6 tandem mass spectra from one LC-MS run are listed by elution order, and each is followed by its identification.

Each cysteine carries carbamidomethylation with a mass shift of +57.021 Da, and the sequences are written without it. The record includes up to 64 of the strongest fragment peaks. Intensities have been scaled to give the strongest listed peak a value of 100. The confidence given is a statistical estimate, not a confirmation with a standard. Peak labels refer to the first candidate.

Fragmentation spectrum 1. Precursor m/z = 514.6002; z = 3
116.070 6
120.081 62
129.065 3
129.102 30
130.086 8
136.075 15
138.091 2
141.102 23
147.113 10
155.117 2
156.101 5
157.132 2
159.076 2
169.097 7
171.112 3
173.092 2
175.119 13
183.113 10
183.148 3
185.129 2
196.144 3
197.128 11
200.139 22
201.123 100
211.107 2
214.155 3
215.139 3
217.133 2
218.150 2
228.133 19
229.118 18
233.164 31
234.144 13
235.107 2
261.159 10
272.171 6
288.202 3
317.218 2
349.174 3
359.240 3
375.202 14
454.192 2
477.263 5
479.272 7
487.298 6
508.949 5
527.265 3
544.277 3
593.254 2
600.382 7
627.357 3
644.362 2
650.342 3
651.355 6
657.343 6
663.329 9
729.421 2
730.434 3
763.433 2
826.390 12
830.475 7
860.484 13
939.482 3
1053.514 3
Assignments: 201.123 [a2+], 120.081 [imm F], 233.164 [int. LF-CO], 129.102 [y1-H2O+], 200.139 [int. IN-CO], 228.133 [int. IN], 229.118 [b2+], 136.075 [imm Y], 375.202 [int. FIN], 234.144 [y2+], 826.390 [y7+], 261.159 [int. LF], 147.113 [y1+], 663.329 [y6+], 130.086 [y1-NH3+], 657.343 [y11++], 477.263 [y4+], 349.174 [y3+], 1053.514 [y9+], 527.265 [y9++], 939.482 [y8+], 211.107 [b2-H2O+], 235.107 [int. YA]
Plausible peptides:
* DLFINIYADKDSK (near certain, 99%)
Precursor mass error: +0.9 ppm; Intensity explained: 67%; Protein match: Hsp90 (TRIADDRAFT_57068, B3S0J1); Order not fixed by the main ion series: D1-L2, F3-I4, A8-D9

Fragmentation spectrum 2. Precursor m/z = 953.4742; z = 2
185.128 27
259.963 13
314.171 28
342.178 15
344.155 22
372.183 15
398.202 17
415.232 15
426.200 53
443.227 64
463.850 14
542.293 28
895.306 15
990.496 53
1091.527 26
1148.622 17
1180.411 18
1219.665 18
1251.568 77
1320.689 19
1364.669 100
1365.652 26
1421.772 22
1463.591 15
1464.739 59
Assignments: 1364.669 [y12+], 1251.568 [y11+], 443.227 [b5+], 990.496 [y9+], 426.200 [b5-NH3+], 542.293 [b6+], 1091.527 [y10+], 344.155 [b4+], 415.232 [a5+], 342.178 [int. GANV]
Plausible peptides:
* TGANVVLCTGGIDDLCLK (very likely, 90%)
Precursor mass error: +0.1 ppm; Intensity explained: 58%; Protein match: T-complex protein 1 subunit alpha (TRIADDRAFT_63350, B3S2A0); Order not fixed by the main ion series: T1-N4, G10-K18

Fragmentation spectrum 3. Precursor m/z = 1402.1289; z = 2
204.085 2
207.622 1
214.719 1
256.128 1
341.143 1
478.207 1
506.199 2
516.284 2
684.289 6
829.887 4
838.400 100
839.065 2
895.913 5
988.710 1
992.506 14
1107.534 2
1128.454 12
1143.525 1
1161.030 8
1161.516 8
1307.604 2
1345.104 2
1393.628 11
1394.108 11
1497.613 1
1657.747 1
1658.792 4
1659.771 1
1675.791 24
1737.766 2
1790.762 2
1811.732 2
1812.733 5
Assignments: 838.400 [y14++], 1675.791 [y14+], 992.506 [y8+], 1128.454 [b10+], 684.289 [int. PRDAED], 895.913 [y15++], 829.887 [y14-NH3++], 1307.604 [y11+], 1107.534 [y9+], 516.284 [y4+], 1345.104 [y23++], 1811.732 [b16+], 506.199 [b5-NH3+]
Plausible peptides:
* NGFGFVEFDDPRDAEDAIYELNNR (very likely, 90%)
Precursor mass error: -3.2 ppm; Intensity explained: 73%; Protein match: RRM domain-containing protein (TRIADDRAFT_23659, B3RTL0); Order not fixed by the main ion series: G2-D9, P11-D13, A14-E15, A17-E20, L21-R24

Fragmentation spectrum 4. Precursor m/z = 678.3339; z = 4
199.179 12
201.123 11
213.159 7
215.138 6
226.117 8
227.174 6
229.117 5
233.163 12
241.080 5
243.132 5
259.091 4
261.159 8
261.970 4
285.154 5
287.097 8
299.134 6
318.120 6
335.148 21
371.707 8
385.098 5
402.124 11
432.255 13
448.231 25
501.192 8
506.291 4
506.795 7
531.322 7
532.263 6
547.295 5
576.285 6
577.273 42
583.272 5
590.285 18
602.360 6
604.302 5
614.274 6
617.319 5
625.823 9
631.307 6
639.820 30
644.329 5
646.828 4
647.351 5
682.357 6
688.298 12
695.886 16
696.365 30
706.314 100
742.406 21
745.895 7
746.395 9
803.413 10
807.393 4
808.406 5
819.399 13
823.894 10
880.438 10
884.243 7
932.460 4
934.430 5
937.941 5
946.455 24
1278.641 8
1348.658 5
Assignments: 706.314 [y5+], 577.273 [y4+], 696.365 [b12++], 639.820 [b11++], 448.231 [y3+], 946.455 [b17++], 335.148 [y2+], 590.285 [b10++], 819.399 [y6+], 688.298 [y5-H2O+], 402.124 [int. DGND], 201.123 [int. DI-CO], 803.413 [b14++], 746.395 [b13++ isotope], 1278.641 [b11+], 287.097 [int. DGN], 745.895 [b13++], 213.159 [int. VI], 318.120 [y2-NH3+], 631.307 [b17+++], 215.138 [int. IE-CO], 547.295 [b4+], 229.117 [int. DI], 934.430 [y7+], 808.406 [b7+], 937.941 [b17-NH3++], 285.154 [int. NAV], 241.080 [int. EE-H2O], 243.132 [int. IE], 259.091 [int. EE]
Plausible peptides:
* KRFDGFGWNAVIVDGNDIEELCR (near certain, 99%)
Precursor mass error: +3.5 ppm; Intensity explained: 64%; Protein match: Transketolase (TRIADDRAFT_37809, B3S0U4); Order not fixed by the main ion series: K1-D4, G5-G7, W8-A10, G15-N16, C22-R23

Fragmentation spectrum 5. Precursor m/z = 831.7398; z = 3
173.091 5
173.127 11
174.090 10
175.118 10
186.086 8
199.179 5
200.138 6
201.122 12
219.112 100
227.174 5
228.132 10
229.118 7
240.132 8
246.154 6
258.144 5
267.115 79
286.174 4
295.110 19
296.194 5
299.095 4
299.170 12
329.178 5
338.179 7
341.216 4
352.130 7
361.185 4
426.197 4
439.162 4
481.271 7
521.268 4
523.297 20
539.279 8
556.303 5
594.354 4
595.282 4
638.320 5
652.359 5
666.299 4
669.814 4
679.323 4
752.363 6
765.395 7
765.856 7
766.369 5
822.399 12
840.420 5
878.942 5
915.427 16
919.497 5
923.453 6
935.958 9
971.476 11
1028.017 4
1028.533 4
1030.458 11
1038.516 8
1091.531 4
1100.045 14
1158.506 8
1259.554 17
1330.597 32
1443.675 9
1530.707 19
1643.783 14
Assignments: 267.115 [a2+], 1330.597 [y11+], 523.297 [y4+], 1530.707 [y13+], 295.110 [b2+], 1259.554 [y10+], 915.427 [y7+], 1100.045 [y20++], 1643.783 [y14+], 201.122 [int. SL], 822.399 [y14++], 299.170 [int. LAN], 1030.458 [y8+], 173.127 [int. SL-CO], 971.476 [y17++], 228.132 [int. NI], 175.118 [y1+], 1443.675 [y12+], 935.958 [y16++], 1158.506 [y9+], 186.086 [int. AN], 240.132 [int. GSL-H2O], 765.856 [y13++], 338.179 [y2+], 352.130 [b3+], 200.138 [int. NI-CO], 752.363 [y6+], 878.942 [y15++], 329.178 [int. GSLA], 173.091 [int. AT], 638.320 [y5+], 258.144 [int. GSL], 227.174 [int. IL], 199.179 [int. IL-CO], 1028.017 [y18++], 1091.531 [y20-NH3++], 341.216 [int. NIL], 439.162 [b4+], 286.174 [int. IAT]
Plausible peptides:
* YMGSLANILSIATQDYNDGKYR (near certain, 99%)
Precursor mass error: -1.2 ppm; Intensity explained: 66%; Protein match: Metallo-beta-lactamase domain-containing protein (TRIADDRAFT_37642, B3RTI2); Order not fixed by the main ion series: Y1-M2, G19-K20

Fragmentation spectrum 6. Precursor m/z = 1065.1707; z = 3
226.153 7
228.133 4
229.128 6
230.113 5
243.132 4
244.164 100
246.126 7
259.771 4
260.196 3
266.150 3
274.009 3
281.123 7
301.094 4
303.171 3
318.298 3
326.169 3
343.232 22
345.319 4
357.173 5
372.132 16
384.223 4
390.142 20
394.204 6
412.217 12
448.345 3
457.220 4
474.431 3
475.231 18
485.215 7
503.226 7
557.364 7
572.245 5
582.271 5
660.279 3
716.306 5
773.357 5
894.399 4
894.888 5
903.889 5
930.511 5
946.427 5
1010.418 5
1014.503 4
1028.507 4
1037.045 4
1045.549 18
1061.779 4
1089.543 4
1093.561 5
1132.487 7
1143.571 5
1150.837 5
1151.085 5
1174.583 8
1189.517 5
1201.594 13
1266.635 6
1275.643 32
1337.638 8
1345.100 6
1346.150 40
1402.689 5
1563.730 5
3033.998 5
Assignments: 244.164 [y2+], 1346.150 [y23++], 1275.643 [y11+], 343.232 [y3+], 390.142 [b4+], 475.231 [a5+], 1045.549 [y9+], 372.132 [b4-H2O+], 1201.594 [y21++], 1174.583 [y10+], 1337.638 [y23-NH3++], 503.226 [b5+], 1132.487 [b20++], 226.153 [y2-H2O+], 557.364 [y5+], 485.215 [b5-H2O+], 1402.689 [y24++], 1093.561 [y19++], 894.888 [b16-NH3++], 230.113 [b3+], 357.173 [int. LEN], 1151.085 [y20++], 930.511 [y8+], 716.306 [b13-H2O++], 894.399 [b16-H2O++], 228.133 [int. NI], 243.132 [int. LE]
Plausible peptides:
* AGTCICETDDGRLLENITEDMLETIVPK (very likely, 90%)
Precursor mass error: -2.7 ppm; Intensity explained: 68%; Protein match: G-patch domain-containing protein (TRIADDRAFT_56584, B3RYJ9); Order not fixed by the main ion series: A1-T3, C6-E7, D10-I17, M21-E23, T24-I25, P27-K28

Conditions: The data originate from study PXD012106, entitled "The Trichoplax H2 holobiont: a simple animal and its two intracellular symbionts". In terms of species, the sample is from Trichoplax sp. H2. The enzyme used for digestion was trypsin. MS/MS on Q Exactive, fragmentation by HCD.